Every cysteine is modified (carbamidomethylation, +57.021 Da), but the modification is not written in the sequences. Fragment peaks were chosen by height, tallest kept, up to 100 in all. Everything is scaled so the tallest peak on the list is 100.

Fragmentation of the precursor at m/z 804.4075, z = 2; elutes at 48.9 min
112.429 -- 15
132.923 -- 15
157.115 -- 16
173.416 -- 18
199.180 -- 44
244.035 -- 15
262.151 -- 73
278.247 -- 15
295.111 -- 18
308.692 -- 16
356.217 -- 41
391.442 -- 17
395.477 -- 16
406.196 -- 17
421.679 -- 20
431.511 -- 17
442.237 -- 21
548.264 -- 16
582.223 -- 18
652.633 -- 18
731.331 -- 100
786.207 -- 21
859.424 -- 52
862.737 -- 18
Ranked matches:
1) IIEYMVKPQEDSR	0.90
Modified residues: none | Elemental formula: C70H114N18O23S | Theoretical neutral mass: 1606.8025 Da | Error: -1.3 ppm | Explained intensity: 54% | Measured neutral mass: 1606.800 Da | Residues the ladder does not order: I1-E3, Y4-V6, P8-D11, S12-R13
Peak assignments: a2 (199.180) | y2 (262.151) | YM internal (295.111) | b3 (356.217) | IEY internal (406.196) | y6 (731.331) | y7 (859.424)

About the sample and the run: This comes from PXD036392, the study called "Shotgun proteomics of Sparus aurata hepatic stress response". Species of origin: Sparus aurata. Proteins were cut into peptides with trypsin. Instrument used: Q Exactive.